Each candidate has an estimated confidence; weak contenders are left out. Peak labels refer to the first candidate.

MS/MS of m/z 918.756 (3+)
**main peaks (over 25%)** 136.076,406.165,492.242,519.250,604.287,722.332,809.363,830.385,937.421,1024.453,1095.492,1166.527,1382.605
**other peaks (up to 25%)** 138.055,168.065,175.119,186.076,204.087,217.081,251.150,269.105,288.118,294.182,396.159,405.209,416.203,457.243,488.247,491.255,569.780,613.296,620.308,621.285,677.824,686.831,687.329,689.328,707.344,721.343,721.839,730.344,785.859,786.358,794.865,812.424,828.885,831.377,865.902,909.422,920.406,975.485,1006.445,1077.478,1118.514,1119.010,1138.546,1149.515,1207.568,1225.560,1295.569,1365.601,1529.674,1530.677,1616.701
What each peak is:
- 175.119: y1 +R
- 405.209: y3 +TE
- 492.242: y4 +S
- 621.285: y5 +E
- 722.332: y6 +T
- 809.363: y7 +S
- 937.421: y8 +Q
- 1024.453: y9 +S
- 1095.492: y10 +A
- 1166.527: y11 +A
- 1295.569: y12 +E
- 1382.605: y13 +S
- 1529.674: y14 +F
- 1616.701: y15 +S
- 1118.514: y20(2+)
- 269.105: b2 +MH
- 406.165: b3 +H
- 519.250: b4 +L
- 812.424: b7 +PPV
- 975.485: b8 +Y
- 488.247: b8(2+)
- 1138.546: b9 +Y
- 569.780: b9(2+)
- 613.296: b10(2+) +S
- 686.831: b11(2+) +F
- 730.344: b12(2+) +S
- 794.865: b13(2+) +E
- 830.385: b14(2+) +A
- 865.902: b15(2+) +A
- 909.422: b16(2+) +S
- 1006.445: y9-H2O
- 1077.478: y10-H2O
- 1207.568: b10-H2O
- 604.287: b10-H2O(2+)
- 677.824: b11-H2O(2+)
- 721.343: b12-H2O(2+)
- 785.859: b13-H2O(2+)
- 491.255: a4
- 217.081: internal SE
- 251.150: internal HL
- 288.118: internal SEA
- 294.182: internal PPV
- 457.243: internal PPVY
- 620.308: internal PPVYY
- 707.344: internal PPVYYS
- 136.076: immonium Y
- 687.329: b11(2+)+i
- 721.839: b12-H2O(2+)+i
- 786.358: b13-H2O(2+)+i
- 1119.010: y20(2+)+i
- 1530.677: y14+i
Sequence: MHHLPPVYYSFSEAASQSTESTER [firm]
Elemental formula: C120H176N32O41S
Calculated mass: 2753.2391 Da
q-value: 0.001
Taxon: Mus musculus
Precursor neutral mass: 2753.246 Da

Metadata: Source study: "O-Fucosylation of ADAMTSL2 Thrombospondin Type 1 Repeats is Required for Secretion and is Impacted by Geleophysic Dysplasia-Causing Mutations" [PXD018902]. The sample was prepared from Mus musculus. The sample: strain: HEK293T (expression host); material: purified recombinant ADAMTSL2-Myc-6xHis protein. Proteolysis: trypsin. MS/MS on Q Exactive, fragmentation by HCD.